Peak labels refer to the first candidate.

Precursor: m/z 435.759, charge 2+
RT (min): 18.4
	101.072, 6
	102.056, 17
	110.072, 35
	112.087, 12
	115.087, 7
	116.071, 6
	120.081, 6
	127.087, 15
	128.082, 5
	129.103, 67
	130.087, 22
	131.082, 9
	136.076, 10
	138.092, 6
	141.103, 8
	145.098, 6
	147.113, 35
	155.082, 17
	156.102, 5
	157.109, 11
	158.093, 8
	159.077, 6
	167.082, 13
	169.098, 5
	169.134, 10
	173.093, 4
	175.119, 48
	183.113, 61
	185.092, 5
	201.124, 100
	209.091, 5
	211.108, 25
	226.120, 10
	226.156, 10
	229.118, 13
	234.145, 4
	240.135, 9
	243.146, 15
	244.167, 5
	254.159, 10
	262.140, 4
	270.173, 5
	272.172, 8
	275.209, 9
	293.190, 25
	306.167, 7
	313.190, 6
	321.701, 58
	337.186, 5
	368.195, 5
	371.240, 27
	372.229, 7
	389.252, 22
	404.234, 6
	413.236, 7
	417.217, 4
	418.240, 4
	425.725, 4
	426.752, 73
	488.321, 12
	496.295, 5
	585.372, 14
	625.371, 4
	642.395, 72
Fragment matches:
* 147.113 = y1
* 275.209 = y2
* 389.252 = y3
* 488.321 = y4
* 585.372 = y5
* 293.190 = y5 2+
* 642.395 = y6
* 321.701 = y6 2+
* 229.118 = b2
* 129.103 = y1-H2O
* 130.087 = y1-NH3
* 371.240 = y3-H2O
* 372.229 = y3-NH3
* 625.371 = y6-NH3
* 313.190 = y6-NH3 2+
* 211.108 = b2-H2O
* 102.056 = a1
* 201.124 = a2
* 426.752 = precursor-H2O 2+
* 127.087 = internal GP-CO
* 155.082 = internal GP
* 243.146 = internal NK
* 368.195 = internal GPVN
Ranked matches:
#1 EVGPVNKK, probability 99%
Formula: C38H67N11O12
Cleavages seen: 6 of 7
Species: Homo sapiens

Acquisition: Species sampled: Homo sapiens. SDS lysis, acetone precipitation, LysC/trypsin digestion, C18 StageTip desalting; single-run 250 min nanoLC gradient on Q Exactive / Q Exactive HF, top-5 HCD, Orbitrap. Experimental condition: material: cell line; strain: TOV112D. Protease: trypsin. Tandem mass spectra were obtained by HCD.